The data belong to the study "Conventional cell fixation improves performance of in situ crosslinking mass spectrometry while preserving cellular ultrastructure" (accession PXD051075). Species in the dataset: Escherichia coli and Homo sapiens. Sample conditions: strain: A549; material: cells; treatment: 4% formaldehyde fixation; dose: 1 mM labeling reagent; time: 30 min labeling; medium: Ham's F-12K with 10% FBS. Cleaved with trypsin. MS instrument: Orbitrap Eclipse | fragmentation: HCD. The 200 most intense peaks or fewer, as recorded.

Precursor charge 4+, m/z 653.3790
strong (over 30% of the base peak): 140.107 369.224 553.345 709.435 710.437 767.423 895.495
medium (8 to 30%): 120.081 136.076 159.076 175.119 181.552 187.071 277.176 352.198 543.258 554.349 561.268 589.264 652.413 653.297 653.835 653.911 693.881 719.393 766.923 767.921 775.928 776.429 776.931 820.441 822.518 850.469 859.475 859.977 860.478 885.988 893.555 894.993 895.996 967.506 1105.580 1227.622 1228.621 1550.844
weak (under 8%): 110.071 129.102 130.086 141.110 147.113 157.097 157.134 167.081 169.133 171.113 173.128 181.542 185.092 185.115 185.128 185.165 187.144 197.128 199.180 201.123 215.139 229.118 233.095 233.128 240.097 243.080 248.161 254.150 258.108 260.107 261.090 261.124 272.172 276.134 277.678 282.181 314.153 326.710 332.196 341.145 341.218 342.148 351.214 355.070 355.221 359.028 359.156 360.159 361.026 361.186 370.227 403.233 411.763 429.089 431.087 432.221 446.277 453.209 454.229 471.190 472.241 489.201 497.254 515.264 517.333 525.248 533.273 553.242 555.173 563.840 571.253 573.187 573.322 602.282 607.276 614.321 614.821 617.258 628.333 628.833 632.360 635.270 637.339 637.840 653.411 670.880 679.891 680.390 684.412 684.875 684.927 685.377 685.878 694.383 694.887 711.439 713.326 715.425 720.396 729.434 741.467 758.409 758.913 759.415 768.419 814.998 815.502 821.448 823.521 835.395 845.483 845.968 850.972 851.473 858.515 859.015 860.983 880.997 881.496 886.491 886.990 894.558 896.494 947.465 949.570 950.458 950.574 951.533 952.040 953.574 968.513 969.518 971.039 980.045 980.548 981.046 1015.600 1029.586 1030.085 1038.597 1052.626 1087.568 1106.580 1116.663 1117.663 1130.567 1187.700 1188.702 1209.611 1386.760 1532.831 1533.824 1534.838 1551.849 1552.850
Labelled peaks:
| m/z | ion |
|---|---|
| 175.12 | y1 +R |
| 272.17 | y2 +P |
| 369.22 | y3 +P |
| 185.12 | y3^2+ |
| 553.35 | y4 +K[Propionyl] |
| 277.18 | y4^2+ |
| 326.71 | y5^2+ +V |
| 709.44 | y6 +G |
| 355.22 | y6^2+ |
| 822.52 | y7 +I |
| 411.76 | y7^2+ |
| 893.56 | y8 +A |
| 261.09 | b2 +EM |
| 489.20 | b4 +VE |
| 602.28 | b5 +L |
| 1105.58 | b9 |
| 637.34 | b11^2+ +PA |
| 1386.76 | b12 +L |
| 693.88 | b12^2+ |
| 1533.82 | b13 +F |
| 859.48 | b14^2+ +K[Propionyl] |
| 573.32 | b14^3+ |
| 894.99 | b15^2+ +A |
| 951.53 | b16^2+ +I |
| 980.05 | b17^2+ +G |
| 1029.59 | b18^2+ +V |
| 351.21 | y3-H2O |
| 352.20 | y3-NH3 |
| 243.08 | b2-H2O |
| 471.19 | b4-H2O |
| 1087.57 | b9-H2O |
| 628.33 | b11-H2O^2+ |
| 684.88 | b12-H2O^2+ |
| 758.41 | b13-H2O^2+ |
| 850.47 | b14-H2O^2+ |
| 885.99 | b15-H2O^2+ |
| 971.04 | b17-H2O^2+ |
| 233.10 | a2 |
| 129.10 | internal GV-CO |
| 157.10 | internal GV |
| 157.13 | internal AL-CO |
| 171.11 | internal IG |
| 185.13 | internal AL |
| 201.12 | internal VE-CO |
| 229.12 | internal VE |
| 282.18 | internal K[Propionyl]P |
| 332.20 | internal FK[Propionyl] |
| 341.22 | internal GVK[Propionyl] |
| 342.15 | internal MVE-H2O |
| 360.16 | internal MVE |
| 403.23 | internal FK[Propionyl]A |
| 684.41 | internal PALFK[Propionyl]A |
| 110.07 | imm(H) |
| 120.08 | imm(F) |
| 277.68 | y4^2+ isotope |
| 370.23 | y3 isotope |
| 554.35 | y4 isotope |
| 628.83 | b11-H2O^2+ isotope |
| 637.84 | b11^2+ isotope |
| 685.38 | b12-H2O^2+ isotope |
| 685.88 | b12-H2O^2+ 2nd isotope |
| 694.38 | b12^2+ isotope |
| 694.89 | b12^2+ 2nd isotope |
| 710.44 | y6 isotope |
| 711.44 | y6 2nd isotope |
| 758.91 | b13-H2O^2+ isotope |
| 759.42 | b13-H2O^2+ 2nd isotope |
| 823.52 | y7 isotope |
| 850.97 | b14-H2O^2+ isotope |
| 851.47 | b14-H2O^2+ 2nd isotope |
| 859.98 | b14^2+ isotope |
| 860.48 | b14^2+ 2nd isotope |
| 860.98 | b14^2+ 3rd isotope |
| 886.49 | b15-H2O^2+ isotope |
| 886.99 | b15-H2O^2+ 2nd isotope |
| 894.56 | y8 isotope |
| 895.50 | b15^2+ isotope |
| 896.00 | b15^2+ 2nd isotope |
| 896.49 | b15^2+ 3rd isotope |
| 952.04 | b16^2+ isotope |
| 980.55 | b17^2+ isotope |
| 981.05 | b17^2+ 2nd isotope |
| 1030.09 | b18^2+ isotope |
| 1106.58 | b9 isotope |
| 1534.84 | b13 isotope |
Candidate peptides:
  EMVELPLRHPALFK[Propionyl]AIGVK[Propionyl]PPR | probable
Calculated mass: 2609.4880 Da; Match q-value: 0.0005; Taxon: Homo sapiens; Stretches of unproven order: E1-M2, V3-E4, P6-H9, P10-A11